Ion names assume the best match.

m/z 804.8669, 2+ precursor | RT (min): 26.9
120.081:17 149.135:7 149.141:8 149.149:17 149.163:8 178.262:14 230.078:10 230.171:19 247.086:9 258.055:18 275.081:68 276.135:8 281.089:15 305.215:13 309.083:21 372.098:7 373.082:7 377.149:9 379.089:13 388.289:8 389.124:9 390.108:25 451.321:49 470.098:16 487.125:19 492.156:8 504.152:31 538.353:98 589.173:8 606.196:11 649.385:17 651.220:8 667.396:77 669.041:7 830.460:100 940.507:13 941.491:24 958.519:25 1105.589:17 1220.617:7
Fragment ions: 451.321: y1; 538.353: y2; 667.396: y3; 830.460: y4; 958.519: y5; 1105.589: y6; 1220.617: y7; 275.081: b2; 389.124: b3; 504.152: b4; 651.220: b5; 649.385: y3-H2O; 940.507: y5-H2O; 941.491: y5-NH3; 258.055: b2-NH3; 372.098: b3-NH3; 487.125: b4-NH3; 247.086: a2; 230.078: internal-ND; 276.135: internal-FQ; 377.149: internal-NDF; 390.108: internal-C(+57.02)ND; 120.081: F immonium; 305.215: cleaved tag
First choice: NC(+57.02)NDFQYESK(+304.21)
Chance of being right: 99%
Monoisotopic mass: 1607.7211 Da | Precursor mass error: -1.1 ppm | Intensity explained: 78% | Cleavages seen: 8 of 9 | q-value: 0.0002 | Protein match: 14-3-3 protein eta (Ywhah, P68510) | Neutral mass: 1607.719 Da | Order not shown by the fragments: N1-C2

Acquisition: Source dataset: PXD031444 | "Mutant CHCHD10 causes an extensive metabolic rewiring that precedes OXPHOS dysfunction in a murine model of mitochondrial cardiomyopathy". The sample material stems from Mus musculus. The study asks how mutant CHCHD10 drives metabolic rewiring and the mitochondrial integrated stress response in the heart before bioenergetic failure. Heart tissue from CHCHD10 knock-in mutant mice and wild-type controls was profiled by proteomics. Recorded for this sample: material: heart. Proteolytic enzyme: trypsin. Instrument used: Orbitrap Fusion Lumos. Fragmentation used: HCD.